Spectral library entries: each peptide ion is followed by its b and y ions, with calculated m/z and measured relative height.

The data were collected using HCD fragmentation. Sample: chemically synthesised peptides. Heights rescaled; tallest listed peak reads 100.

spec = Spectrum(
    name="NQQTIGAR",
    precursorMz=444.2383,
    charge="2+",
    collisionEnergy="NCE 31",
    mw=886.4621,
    mz=[175.119, 208.634, 243.109, 246.156, 259.158, 303.178, 371.167, 387.217, 416.262, 472.215, 517.309, 585.299, 645.368, 773.426],
    intensity=[34, 2, 44, 6, 1, 73, 9, 5, 39, 2, 81, 1, 100, 3],
    annotation=["y1", "y4²⁺", "b2", "y2", "y5²⁺", "y3", "b3", "y7²⁺", "y4", "b4", "y5", "b5", "y6", "y7"]
)

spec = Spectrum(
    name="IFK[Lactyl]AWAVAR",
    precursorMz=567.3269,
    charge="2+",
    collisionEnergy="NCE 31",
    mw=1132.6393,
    mz=[175.119, 246.156, 261.160, 345.224, 416.262, 437.251, 461.276, 510.785, 532.313, 602.341, 673.378, 718.392, 789.429, 873.494, 1020.562],
    intensity=[26, 5, 15, 9, 22, 5, 23, 9, 4, 49, 100, 2, 2, 61, 14],
    annotation=["y1", "y2", "b2", "y3", "y4", "y7²⁺", "b3", "y8²⁺", "b4", "y5", "y6", "b5", "b6", "y7", "y8"]
)

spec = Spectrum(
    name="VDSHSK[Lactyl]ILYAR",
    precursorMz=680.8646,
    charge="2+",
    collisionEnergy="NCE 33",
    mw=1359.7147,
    mz=[175.119, 215.103, 246.156, 302.135, 409.219, 439.194, 522.303, 526.226, 530.301, 573.817, 631.330, 635.388, 726.342, 835.504, 839.426, 922.536, 952.510, 1059.595, 1115.573, 1146.627, 1186.610, 1261.654],
    intensity=[16, 8, 7, 1, 16, 9, 23, 9, 31, 33, 17, 23, 10, 36, 8, 100, 4, 8, 3, 12, 1, 4],
    annotation=["y1", "b2", "y2", "b3", "y3", "b4", "y4", "b5", "y8²⁺", "y9²⁺", "y10²⁺", "y5", "b6", "y6", "b7", "y7", "b8", "y8", "b9", "y9", "b10", "y10"]
)

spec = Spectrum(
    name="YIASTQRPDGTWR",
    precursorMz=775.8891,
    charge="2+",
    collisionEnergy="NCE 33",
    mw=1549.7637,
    mz=[175.119, 277.155, 348.192, 361.198, 435.224, 444.228, 462.246, 508.257, 519.267, 558.781, 602.297, 637.815, 664.330, 694.357, 731.347, 820.431, 887.448, 1015.507, 1032.511, 1089.532, 1190.580, 1274.624, 1376.659],
    intensity=[43, 28, 9, 5, 1, 3, 2, 4, 100, 3, 3, 8, 1, 4, 29, 11, 1, 3, 85, 2, 6, 1, 9],
    annotation=["y1", "b2", "b3", "y2", "b4", "y7²⁺", "y3", "y8²⁺", "y4", "y9²⁺", "y10²⁺", "y11²⁺", "b6", "y12²⁺", "y6", "b7", "y7", "y8", "b9", "b10", "b11", "y11", "b12"]
)

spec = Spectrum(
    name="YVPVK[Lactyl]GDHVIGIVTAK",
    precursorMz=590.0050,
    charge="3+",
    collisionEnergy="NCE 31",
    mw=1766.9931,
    mz=[147.113, 218.150, 263.139, 319.198, 360.192, 400.766, 416.216, 418.266, 459.260, 469.295, 555.319, 588.372, 619.332, 655.377, 701.456, 704.912, 725.409, 753.438, 800.524, 802.972, 811.451, 831.425, 937.583, 1052.610, 1067.552, 1109.631, 1309.747],
    intensity=[28, 15, 30, 22, 1, 1, 1, 11, 1, 4, 6, 26, 14, 42, 30, 16, 1, 100, 9, 1, 1, 1, 7, 1, 1, 10, 3],
    annotation=["y1", "y2", "b2", "y3", "b3", "y8²⁺", "b7²⁺", "y4", "b4", "y9²⁺", "y11²⁺", "y6", "b11²⁺", "y12²⁺", "y7", "y13²⁺", "b13²⁺", "y14²⁺", "y8", "y15²⁺", "b15²⁺", "b7", "y9", "y10", "b9", "y11", "y12"]
)